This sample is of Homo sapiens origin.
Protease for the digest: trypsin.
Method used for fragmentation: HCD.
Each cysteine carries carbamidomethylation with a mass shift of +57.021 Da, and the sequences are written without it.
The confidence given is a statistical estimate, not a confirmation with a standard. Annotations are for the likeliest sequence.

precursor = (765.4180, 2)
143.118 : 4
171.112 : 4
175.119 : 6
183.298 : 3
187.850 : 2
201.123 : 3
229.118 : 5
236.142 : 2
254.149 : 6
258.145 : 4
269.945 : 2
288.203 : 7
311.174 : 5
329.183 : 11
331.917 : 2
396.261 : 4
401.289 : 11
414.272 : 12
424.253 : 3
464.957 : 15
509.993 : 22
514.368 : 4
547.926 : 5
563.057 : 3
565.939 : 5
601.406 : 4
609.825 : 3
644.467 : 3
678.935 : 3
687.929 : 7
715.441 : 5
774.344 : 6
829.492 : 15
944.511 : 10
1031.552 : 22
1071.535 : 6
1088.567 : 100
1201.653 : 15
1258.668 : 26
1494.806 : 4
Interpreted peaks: y1 = 175.119, y2 = 288.203, y3 = 401.289, y4 = 514.368, y5 = 601.406, y6 = 715.441, y7 = 829.492, y8 = 944.511, y9 = 1031.552, y10 = 1088.567, y11 = 1201.653, y12 = 1258.668, b4 = 329.183, y10-NH3 = 1071.535, b3-H2O = 254.149, b4-H2O = 311.174, b5-H2O = 424.253, LG-CO internal = 143.118, LG internal = 171.112, SL internal = 201.123, SLG internal = 258.145
Candidate sequences:
#1 ASLGLGSDNNSLLLR | 0.99
Modifications: none
Chemical formula: C64H112N20O23
Error: +0.3 ppm
Share of listed intensity explained: 72%
Source protein: Protocadherin alpha-C1 (PCDHAC1, Q9H158)
Organism: Homo sapiens
Measured neutral mass: 1528.821 Da
Order not fixed by the main ion series: A1-L3